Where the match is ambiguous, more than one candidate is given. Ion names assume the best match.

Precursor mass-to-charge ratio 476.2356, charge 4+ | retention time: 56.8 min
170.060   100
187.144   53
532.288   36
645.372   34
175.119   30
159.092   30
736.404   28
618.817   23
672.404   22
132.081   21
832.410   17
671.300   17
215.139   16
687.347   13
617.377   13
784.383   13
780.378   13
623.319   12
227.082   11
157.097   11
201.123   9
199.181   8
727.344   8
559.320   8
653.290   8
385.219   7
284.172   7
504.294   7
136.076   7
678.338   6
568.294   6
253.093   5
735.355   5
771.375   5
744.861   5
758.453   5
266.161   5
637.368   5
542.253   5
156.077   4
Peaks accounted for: 136.076 -> immonium Y, 159.092 -> immonium W, 175.119 -> y1, 568.294 -> y8^2, 618.817 -> y9^2, 678.338 -> y10-H2O^2, 687.347 -> y10^2, 735.355 -> y5, 744.861 -> y11^2, 771.375 -> y12-H2O^2, 780.378 -> y12^2, 832.410 -> y6
Best hit: WGVADHTFRPPYYHR
Certainty: 0.99
Mods: none | Share of listed intensity explained: 25% | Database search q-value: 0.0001 | Measured neutral mass: 1900.913 Da | Order taken from the database: W1-V3, F8-R9, P11-H14
Probable second peptide in the scan: DRLFILEEEHK (3+), giving 284.172 -> y2, 385.219 -> b3, 532.288 -> b4, 542.253 -> y4, 645.372 -> b5, 671.300 -> y5, 758.453 -> b6, 784.383 -> y6

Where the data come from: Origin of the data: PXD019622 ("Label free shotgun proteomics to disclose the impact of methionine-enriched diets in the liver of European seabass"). The sample was taken from Dicentrarchus labrax. Sample details: material: liver; time: 85 days of feeding. The protease here was trypsin. For these measurements the instrument was Q Exactive.